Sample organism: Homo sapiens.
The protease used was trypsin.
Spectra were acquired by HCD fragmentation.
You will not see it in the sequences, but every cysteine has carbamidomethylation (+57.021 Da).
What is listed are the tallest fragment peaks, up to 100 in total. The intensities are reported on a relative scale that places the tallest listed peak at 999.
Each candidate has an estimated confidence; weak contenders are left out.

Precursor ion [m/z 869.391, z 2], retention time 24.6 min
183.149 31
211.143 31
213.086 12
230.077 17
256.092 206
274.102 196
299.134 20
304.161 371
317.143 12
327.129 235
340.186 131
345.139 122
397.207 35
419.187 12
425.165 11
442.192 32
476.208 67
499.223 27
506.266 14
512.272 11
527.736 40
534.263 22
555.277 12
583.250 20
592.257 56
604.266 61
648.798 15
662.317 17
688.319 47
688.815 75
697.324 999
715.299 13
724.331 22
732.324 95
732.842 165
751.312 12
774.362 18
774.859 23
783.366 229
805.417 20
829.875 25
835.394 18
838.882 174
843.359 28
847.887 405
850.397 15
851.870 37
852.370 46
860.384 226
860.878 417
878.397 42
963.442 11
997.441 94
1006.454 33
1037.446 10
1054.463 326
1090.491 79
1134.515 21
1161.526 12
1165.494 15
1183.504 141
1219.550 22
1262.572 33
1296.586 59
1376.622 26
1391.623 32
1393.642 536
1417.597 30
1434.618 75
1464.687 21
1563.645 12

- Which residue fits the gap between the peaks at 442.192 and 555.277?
  The step is 113.085; leucine or isoleucine (L/I) has residue mass 113.084 and matches it.

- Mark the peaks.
  304.161 y2+ +ER, 419.187 y3+ +D, 476.208 y4+ +G, 604.266 y5+ +Q, 732.324 y6+ +Q, 860.384 y7+ +Q, 997.441 y8+ +H, 499.223 y8++, 1054.463 y9+ +G, 527.736 y9++, 1183.504 y10+ +E, 592.257 y10++, 1296.586 y11+ +L, 648.798 y11++, 1393.642 y12+ +P, 697.324 y12++, 1464.687 y13+ +A, 732.842 y13++, 783.366 y14++ +T, 274.102 b2+ +(carb)-ET, 345.139 b3+ +A, 442.192 b4+ +P, 555.277 b5+ +L, 878.397 b8+ +EGH, 1006.454 b9+ +Q, 1134.515 b10+ +Q, 1262.572 b11+ +Q, 1434.618 b13+ +GD, 715.299 y6-NH3+, 843.359 y7-NH3+, 1165.494 y10-H2O+, 583.250 y10-H2O++, 1376.622 y12-NH3+, 688.319 y12-H2O++, 688.815 y12-NH3++, 724.331 y13-NH3++, 774.362 y14-H2O++, 774.859 y14-NH3++, 256.092 b2-H2O+, 327.129 b3-H2O+, 1417.597 b13-NH3+, 317.143 a3+, 850.397 a8+, 860.878 parent-NH3++, 183.149 internal PL-CO, 211.143 internal PL, 340.186 internal PLE, 397.207 internal PLEG, 534.263 internal PLEGH

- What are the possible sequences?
  (carb)-ETAPLEGHQQQGDER (prob. 0.99)

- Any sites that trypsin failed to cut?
  Missed sites: 0.

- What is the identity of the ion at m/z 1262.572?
  The ion b11+ accounts for m/z 1262.572: the first 11 residues (ETAPLEGHQQQ), charge 1+.